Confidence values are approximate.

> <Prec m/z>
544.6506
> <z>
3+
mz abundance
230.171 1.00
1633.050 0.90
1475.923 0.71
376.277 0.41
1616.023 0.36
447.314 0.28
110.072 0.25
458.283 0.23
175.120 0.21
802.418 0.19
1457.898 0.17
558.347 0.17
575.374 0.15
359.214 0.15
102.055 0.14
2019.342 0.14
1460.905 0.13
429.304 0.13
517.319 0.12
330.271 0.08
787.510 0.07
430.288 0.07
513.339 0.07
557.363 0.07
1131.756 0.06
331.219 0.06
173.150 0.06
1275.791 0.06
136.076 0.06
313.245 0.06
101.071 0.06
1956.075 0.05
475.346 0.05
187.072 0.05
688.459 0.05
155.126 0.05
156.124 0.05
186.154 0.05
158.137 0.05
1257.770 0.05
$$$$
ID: K(+229.16)AEEDAALQAK(+229.16) (confidence 0.90) or (+229.16)-KAEEDAALQAK(+229.16) (confidence 0.05)
The fragments leave the site open.
Modified residues: a TMT 6/10/11-plex tag on K1 and a TMT 6/10/11-plex tag on K11 | Calculated monoisotopic mass: 1630.9296 Da | Mass error: +0.2 ppm | Intensity explained: 40% | Backbone bonds with an ion: 7 of 10 | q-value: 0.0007 | From protein: Treacle protein (TCOF1, Q13428) | Neutral mass: 1630.930 Da | Order taken from the database: K1-A2, E4-D5
Peak annotations, taking the likeliest candidate: 101.071 Imm-Q | 102.055 Imm-E | 230.171 intact tag | 330.271 a1 | 376.277 y1 | 429.304 b2 | 430.288 y2-NH3 | 447.314 y2 | 557.363 y3-H2O | 558.347 b3 | 575.374 y3 | 688.459 y4 | 802.418 b5

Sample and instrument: The sample derives from Homo sapiens. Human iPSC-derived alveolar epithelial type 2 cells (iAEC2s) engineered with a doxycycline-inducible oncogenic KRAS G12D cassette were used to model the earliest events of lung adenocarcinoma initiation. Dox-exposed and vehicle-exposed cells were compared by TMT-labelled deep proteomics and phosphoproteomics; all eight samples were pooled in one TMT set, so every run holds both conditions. Cleavage enzyme: trypsin. The measurements were made on Q Exactive HF-X. Peaks come from MaxQuant's processed lists, in which most multiply charged fragments are given as 1+.